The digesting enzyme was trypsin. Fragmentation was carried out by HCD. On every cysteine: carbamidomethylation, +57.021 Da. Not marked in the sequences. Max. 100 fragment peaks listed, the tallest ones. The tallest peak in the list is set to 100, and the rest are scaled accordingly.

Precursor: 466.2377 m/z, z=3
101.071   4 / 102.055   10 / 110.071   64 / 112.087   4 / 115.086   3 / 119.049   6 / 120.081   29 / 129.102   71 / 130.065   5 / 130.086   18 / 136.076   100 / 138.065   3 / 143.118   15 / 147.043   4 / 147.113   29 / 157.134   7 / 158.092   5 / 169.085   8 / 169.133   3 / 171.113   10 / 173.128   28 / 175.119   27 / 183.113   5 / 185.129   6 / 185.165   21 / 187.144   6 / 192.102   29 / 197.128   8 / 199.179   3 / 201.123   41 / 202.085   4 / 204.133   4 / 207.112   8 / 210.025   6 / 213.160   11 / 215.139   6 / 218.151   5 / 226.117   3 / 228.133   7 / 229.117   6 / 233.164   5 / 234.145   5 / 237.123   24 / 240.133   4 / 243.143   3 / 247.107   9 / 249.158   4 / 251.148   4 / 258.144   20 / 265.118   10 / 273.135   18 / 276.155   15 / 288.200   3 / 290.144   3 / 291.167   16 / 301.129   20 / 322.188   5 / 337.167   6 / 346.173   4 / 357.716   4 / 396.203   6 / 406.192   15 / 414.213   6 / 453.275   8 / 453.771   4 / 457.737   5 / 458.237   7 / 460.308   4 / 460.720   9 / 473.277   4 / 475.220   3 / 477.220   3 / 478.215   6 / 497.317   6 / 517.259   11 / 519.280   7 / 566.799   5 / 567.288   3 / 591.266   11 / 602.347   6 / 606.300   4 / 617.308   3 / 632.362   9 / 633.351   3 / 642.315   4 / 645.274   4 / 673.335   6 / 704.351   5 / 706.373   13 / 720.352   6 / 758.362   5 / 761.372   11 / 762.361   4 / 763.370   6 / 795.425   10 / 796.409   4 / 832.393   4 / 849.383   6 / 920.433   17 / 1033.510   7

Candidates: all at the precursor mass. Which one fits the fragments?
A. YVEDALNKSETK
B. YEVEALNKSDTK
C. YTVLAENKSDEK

C fits best. Matched b and y ion counts: 3 for A, 2 for B and 13 for C.

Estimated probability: 99%
Peaks accounted for:
  102.06 E immonium
  129.10 y1-H2O
  130.09 y1-NH3
  136.08 Y immonium
  147.11 y1
  237.12 a2
  247.11 b2-H2O
  258.14 y2-H2O
  265.12 b2
  276.16 y2
  346.17 b3-H2O
  460.72 y8 2+
  478.22 y4
  517.26 y9 2+
  566.80 y10 2+
  606.30 y5
  617.31 y11 2+
  720.35 y6
  849.38 y7
  920.43 y8
  1033.51 y9